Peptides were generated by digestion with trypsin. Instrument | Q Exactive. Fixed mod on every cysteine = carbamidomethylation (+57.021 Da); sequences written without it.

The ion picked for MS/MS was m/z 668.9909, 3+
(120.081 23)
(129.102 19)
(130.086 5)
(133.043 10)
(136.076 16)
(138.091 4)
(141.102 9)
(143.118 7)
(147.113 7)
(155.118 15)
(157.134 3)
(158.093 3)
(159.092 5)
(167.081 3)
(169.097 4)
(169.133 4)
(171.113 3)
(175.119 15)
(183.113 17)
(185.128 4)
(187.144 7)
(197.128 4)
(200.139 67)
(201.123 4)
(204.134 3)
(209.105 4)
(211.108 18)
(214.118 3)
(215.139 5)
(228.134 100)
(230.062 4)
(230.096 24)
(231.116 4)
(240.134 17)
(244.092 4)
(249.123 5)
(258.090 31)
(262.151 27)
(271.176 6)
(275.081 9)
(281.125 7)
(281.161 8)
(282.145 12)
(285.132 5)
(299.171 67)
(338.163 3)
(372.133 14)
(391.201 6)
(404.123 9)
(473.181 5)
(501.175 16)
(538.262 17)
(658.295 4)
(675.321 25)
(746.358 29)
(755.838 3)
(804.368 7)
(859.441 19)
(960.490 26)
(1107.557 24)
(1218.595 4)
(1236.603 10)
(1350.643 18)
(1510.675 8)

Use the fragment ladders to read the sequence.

The precursor appears at m/z 668.9909 with charge 3+; its neutral mass is 2003.951 Da.

Start at 19.018 (water plus a proton) and follow the y series from the C-terminus:
y1 175.119: +156.101 = R
y2 262.151: +87.032 = S
y4 538.262: +276.111 = a gap (could be E + F, in either order)
y5 675.321: +137.059 = H
y6 746.358: +71.037 = A
y7 859.441: +113.083 = L/I
y8 960.490: +101.049 = T
y9 1107.557: +147.067 = F
y10 1236.603: +129.046 = E
y11 1350.643: +114.040 = N
y12 1510.675: +160.032 = C(+57.02)
Spacing between the final y ion and MH+: 494.28 = a stretch that the mass alone does not identify

b ions: N-terminus first, starting mass one proton (1.007):
b2 228.134: +227.127 = a gap (could be A + R, or L/I + N, or Q + V, in either order)
b3 299.171: +71.037 = A

Between the cleavages of b 299.171 and y 1510.675, by the precursor mass: 196.12 = a gap (could be P + V, in either order)

The steps fix [gap 227.127]A[gap 196.12]CNEFTLAH[gap 276.111]SR, where a mass stands for residues that they leave open. I and L are not distinguished.

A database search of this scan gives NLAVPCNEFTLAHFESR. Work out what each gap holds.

227.127 = NL (calculated 227.127)
196.12 = VP (calculated 196.121)
276.111 = FE (calculated 276.111)
Peptide mass: 2003.952 Da (calculated).

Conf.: 0.99
Annotation: 228.134: b_2, 299.171: b_3, 200.139: a_2, 258.090: internal PC, 746.358: y_6, 262.151: y_2, 960.490: y_8, 675.321: y_5, 1107.557: y_9, 230.096: internal PC-CO, 120.081: imm F, 859.441: y_7, 211.108: b_2-NH3, 1350.643: y_11, 538.262: y_4, 501.175: internal PCNE, 175.119: y_1, 372.133: internal PCN, 282.145: b_3-NH3, 1236.603: y_10, 133.043: imm C(cam), 404.123: internal CNE, 275.081: internal CN, 1510.675: y_12, 281.161: b_3-H2O, 187.144: internal TL-CO, 804.368: y_13++, 143.118: internal AV-CO, 271.176: a_3, 285.132: internal HF, 249.123: internal FT, 215.139: internal TL, 169.133: internal VP-CO, 658.295: y_5-NH3, 244.092: internal NE, 197.128: internal VP, 209.105: internal AH, 1218.595: y_10-H2O, 185.128: internal LA, 171.113: internal AV, 158.093: y_1-NH3, 157.134: internal LA-CO, 755.838: y_12++, 338.163: y_5++